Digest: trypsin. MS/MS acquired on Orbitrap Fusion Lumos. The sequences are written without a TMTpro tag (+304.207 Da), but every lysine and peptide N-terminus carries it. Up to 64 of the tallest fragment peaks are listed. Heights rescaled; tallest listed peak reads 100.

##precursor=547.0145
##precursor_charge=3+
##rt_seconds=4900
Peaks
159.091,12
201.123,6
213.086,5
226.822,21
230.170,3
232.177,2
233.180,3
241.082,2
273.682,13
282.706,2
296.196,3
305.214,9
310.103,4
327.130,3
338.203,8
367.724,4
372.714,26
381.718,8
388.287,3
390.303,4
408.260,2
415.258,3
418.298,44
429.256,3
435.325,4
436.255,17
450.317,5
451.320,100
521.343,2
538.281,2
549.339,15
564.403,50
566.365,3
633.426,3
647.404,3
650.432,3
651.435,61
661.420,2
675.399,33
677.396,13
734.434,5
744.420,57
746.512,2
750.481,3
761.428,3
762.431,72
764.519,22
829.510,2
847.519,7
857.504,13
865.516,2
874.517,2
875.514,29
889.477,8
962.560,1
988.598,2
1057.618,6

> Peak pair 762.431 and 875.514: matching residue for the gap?
A difference of 113.083 is observed; it matches leucine or isoleucine (L/I), residue mass 113.084.

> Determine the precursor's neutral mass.
A neutral mass of 1638.022 Da follows from (m/z − 1.00728) × 3.

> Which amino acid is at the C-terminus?
Lysine, written K.

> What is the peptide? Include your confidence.
IQESILSLK
Est. probability: 99%

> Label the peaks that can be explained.
internal SI (201.123), y2^2+ (282.706), whole tag (305.214), a1 (390.303), b1 (418.298), y1 (451.320), y2 (564.403), y3-H2O (633.426), a3 (647.404), y3 (651.435), b3 (675.399), a4 (734.434), b4-H2O (744.420), y4-H2O (746.512), b4 (762.431), y4 (764.519), a5 (847.519), b5-H2O (857.504), b5 (875.514), b6 (988.598), b7-H2O (1057.618)